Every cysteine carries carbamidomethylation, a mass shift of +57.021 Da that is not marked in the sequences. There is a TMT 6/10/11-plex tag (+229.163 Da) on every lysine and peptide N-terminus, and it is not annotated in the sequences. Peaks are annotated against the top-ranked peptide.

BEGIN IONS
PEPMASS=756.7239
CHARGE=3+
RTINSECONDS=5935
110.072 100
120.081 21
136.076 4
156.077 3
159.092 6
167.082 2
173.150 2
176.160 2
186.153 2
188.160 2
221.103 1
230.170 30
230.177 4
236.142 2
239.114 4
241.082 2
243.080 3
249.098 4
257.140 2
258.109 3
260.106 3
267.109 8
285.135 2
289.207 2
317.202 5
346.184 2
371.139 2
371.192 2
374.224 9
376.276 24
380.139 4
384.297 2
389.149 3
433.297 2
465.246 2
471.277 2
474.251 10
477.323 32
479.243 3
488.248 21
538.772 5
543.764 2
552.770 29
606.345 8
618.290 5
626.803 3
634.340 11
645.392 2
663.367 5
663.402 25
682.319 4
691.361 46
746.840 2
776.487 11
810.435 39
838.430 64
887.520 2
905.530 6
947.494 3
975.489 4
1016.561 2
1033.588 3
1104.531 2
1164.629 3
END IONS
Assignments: 376.28 is y1, 477.32 is y2, 663.40 is y3, 776.49 is y4, 905.53 is y5, 1033.59 is y6, 1164.63 is y7, 317.20 is b1, 374.22 is b2, 471.28 is b3, 634.34 is b4, 691.36 is b5, 838.43 is b6, 975.49 is b7, 488.25 is b7 2+, 1104.53 is b8, 552.77 is b8 2+, 618.29 is b9 2+, 682.32 is b10 2+, 746.84 is b11 2+, 645.39 is y3-H2O, 887.52 is y5-H2O, 1016.56 is y6-NH3, 479.24 is b7-H2O 2+, 543.76 is b8-H2O 2+, 289.21 is a1, 606.35 is a4, 663.37 is a5, 810.44 is a6, 947.49 is a7, 239.11 is internal HE-CO, 249.10 is internal HE-H2O, 257.14 is internal FH-CO, 258.11 is internal QE, 260.11 is internal MQ, 267.11 is internal HE, 285.14 is internal FH, 371.14 is internal EMQ-H2O, 371.19 is internal QEL, 389.15 is internal EMQ, 110.07 is immonium H, 120.08 is immonium F, 136.08 is immonium Y, 159.09 is immonium W, 230.17 is tag ion
Proposed peptides:
* SGPYGFHEMQELWTK: 99%
PTMs: only the fixed ones; Chemical formula: C99[13C]8H156N22[15N]2O28S; Precursor mass error: +2.1 ppm; Intensity explained: 91%; Source protein: DnaJ homolog subfamily C member 13 (DNAJC13, O75165); Protein positions: 986-1000; Neutral mass: 2267.150 Da

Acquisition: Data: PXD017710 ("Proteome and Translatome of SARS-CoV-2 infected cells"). Sample organism: Homo sapiens. Conditions of this sample: run type: fraction series; material: cells; fraction: 7. Proteins were cut into peptides with trypsin. MS/MS on Q Exactive HF, fragmentation by HCD.